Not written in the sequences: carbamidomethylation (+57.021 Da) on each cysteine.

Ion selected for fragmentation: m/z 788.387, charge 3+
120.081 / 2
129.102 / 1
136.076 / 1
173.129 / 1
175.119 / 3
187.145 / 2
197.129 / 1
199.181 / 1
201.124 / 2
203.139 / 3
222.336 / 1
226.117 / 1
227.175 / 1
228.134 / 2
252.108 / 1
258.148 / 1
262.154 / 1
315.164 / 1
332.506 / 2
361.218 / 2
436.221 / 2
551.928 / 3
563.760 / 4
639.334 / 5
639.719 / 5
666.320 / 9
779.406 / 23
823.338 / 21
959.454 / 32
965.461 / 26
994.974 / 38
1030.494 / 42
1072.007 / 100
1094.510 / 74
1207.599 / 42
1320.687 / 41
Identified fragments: 173.129 = int TV-CO, 199.181 = int LI-CO, 201.124 = int TV, 203.139 = y2, 227.175 = int LI, 228.134 = int IN, 252.108 = int NH, 315.164 = int TVN, 666.320 = b6, 779.406 = b7, 959.454 = b18(2+), 965.461 = b9, 994.974 = b19(2+), 1030.494 = b20(2+), 1072.007 = b21-H2O(2+), 1094.510 = b10, 1207.599 = b11, 1320.687 = b12
What it could be:
- VDTVNHLADELINSGHSDAATIA - fairly confident
Elemental formula: C99H159N29O38 | Intensity explained: 88% | Bond coverage: 10 of 22 | Source protein: Spectrin beta chain, non-erythrocytic 1 (SPTBN1, Q01082) | Position in protein: 1755-1777 | Specificity: one end was not made by the enzyme

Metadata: The biological material was derived from Homo sapiens. Sample details: clinical group: ovarian cancer metastasis; extract: ECM enrichment, urea solubilization, trypsin digest. The protease used was trypsin. Mass spectrometer used: Q Exactive.